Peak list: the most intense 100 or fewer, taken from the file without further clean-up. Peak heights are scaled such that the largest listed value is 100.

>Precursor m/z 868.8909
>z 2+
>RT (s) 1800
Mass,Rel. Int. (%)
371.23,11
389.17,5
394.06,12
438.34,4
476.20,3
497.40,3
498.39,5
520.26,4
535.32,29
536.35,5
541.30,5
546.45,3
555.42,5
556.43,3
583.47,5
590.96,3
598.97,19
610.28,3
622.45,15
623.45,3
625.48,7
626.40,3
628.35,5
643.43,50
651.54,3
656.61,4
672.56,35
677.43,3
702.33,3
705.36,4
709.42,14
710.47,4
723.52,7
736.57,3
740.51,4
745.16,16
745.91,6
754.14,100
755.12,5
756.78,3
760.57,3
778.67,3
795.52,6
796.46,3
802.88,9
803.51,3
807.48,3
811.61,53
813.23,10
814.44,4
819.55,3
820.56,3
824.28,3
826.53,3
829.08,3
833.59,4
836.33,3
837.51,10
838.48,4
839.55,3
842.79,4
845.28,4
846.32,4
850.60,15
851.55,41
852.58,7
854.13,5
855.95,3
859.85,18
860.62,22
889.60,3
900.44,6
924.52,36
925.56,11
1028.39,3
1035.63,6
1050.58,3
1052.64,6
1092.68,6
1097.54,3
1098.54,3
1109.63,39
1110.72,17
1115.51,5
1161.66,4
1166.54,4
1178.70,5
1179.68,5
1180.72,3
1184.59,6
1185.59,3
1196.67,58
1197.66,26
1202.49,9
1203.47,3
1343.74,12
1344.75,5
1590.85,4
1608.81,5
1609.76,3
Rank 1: DDYFSGQSQSSPYKK, probability 0.99
Mods: none; Error: -1.0 ppm; Intensity explained: 64%; Observed mass: 1735.767 Da; Order not shown by the fragments: Y13-K14
Peak identities: 438.34 [y3]; 535.32 [y4]; 622.45 [y5]; 709.42 [y6]; 837.51 [y7]; 924.52 [y8]; 1052.64 [y9]; 1109.63 [y10]; 1196.67 [y11]; 598.97 [y11^2]; 1343.74 [y12]; 672.56 [y12^2]; 754.14 [y13^2]; 811.61 [y14^2]; 394.06 [b3]; 541.30 [b4]; 628.35 [b5]; 813.23 [b7]; 900.44 [b8]; 1028.39 [b9]; 1115.51 [b10]; 1202.49 [b11]; 1590.85 [b14]; 819.55 [y7-18]; 1035.63 [y9-17]; 1178.70 [y11-18]; 1179.68 [y11-17]; 745.16 [y13-18^2]; 610.28 [b5-18]; 1097.54 [b10-18]; 859.85 [p-18^2]; 536.35 [y4 13C]; 623.45 [y5 13C]; 710.47 [y6 13C]; 838.48 [y7 13C]; 925.56 [y8 13C]; 1110.72 [y10 13C]; 1180.72 [y11-17 13C]; 1197.66 [y11 13C]; 1203.47 [b11 13C]; 1344.75 [y12 13C]

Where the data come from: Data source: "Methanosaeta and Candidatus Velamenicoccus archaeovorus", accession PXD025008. Sample details: run type: fraction series; organism: Methanosaeta and Candidatus Velamenicoccus archaeovorus (enrichment culture); material: cells; medium: methanogenic medium with limonene as carbon source; fraction: gel slice 10. The protease used was trypsin. These are CID spectra acquired on LTQ Orbitrap Velos. Fragment masses are of low resolution, good to about 0.5 m/z.